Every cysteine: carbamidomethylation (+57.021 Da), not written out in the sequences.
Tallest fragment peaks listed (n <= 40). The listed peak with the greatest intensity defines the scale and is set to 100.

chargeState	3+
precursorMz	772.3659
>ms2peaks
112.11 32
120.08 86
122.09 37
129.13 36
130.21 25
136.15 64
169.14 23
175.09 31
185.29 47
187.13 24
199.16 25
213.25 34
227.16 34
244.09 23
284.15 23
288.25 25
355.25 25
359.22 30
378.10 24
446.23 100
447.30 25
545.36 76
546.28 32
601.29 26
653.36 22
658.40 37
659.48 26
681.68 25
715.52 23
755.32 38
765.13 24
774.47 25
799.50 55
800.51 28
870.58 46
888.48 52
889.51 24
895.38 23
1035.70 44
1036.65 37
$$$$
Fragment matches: -
Candidate peptides: no reliable match

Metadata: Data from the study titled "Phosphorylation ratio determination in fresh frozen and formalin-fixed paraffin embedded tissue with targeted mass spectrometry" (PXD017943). Sample species: Homo sapiens. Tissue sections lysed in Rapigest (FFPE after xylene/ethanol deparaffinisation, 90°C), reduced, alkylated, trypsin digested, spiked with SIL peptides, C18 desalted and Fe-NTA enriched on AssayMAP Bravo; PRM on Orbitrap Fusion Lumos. The sample: material: formalin-fixed paraffin-embedded brain tissue; clinical group: normal brain. Instrument | Orbitrap Fusion Lumos. Fragment masses are of low resolution, good to about 0.5 m/z.